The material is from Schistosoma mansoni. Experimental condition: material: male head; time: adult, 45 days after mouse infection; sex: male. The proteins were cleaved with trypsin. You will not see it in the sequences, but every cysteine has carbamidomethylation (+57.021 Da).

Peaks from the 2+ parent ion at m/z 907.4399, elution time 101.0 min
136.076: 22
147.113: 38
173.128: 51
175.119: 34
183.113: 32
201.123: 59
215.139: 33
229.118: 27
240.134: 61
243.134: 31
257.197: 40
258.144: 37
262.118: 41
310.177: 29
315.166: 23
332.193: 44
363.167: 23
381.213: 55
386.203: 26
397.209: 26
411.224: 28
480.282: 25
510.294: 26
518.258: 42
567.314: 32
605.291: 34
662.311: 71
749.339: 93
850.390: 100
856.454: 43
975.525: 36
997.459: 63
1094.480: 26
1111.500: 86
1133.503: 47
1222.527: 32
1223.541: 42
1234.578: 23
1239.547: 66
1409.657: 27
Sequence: VTGFGLQNFTSGSGENAK [99%]
Formula: C78H120N22O28
Matched intensity: 61%
Bond coverage: 12 of 17
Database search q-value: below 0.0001
Species: Schistosoma mansoni
Observed mass: 1812.865 Da
Peak identities:
- y9, 850.390
- y8, 749.339
- y11, 1111.500
- y7, 662.311
- y10, 997.459
- b3-H2O, 240.134
- b2, 201.123
- a2, 173.128
- y3, 332.193
- y5, 518.258
- y12-NH3 iso1, 1223.541
- internal NF, 262.118
- y1, 147.113
- b3, 258.144
- y6, 605.291
- b2-H2O, 183.113
- y12-NH3, 1222.527
- y14, 1409.657
- y11-NH3, 1094.480
- internal NFT, 363.167
- y3-NH3, 315.166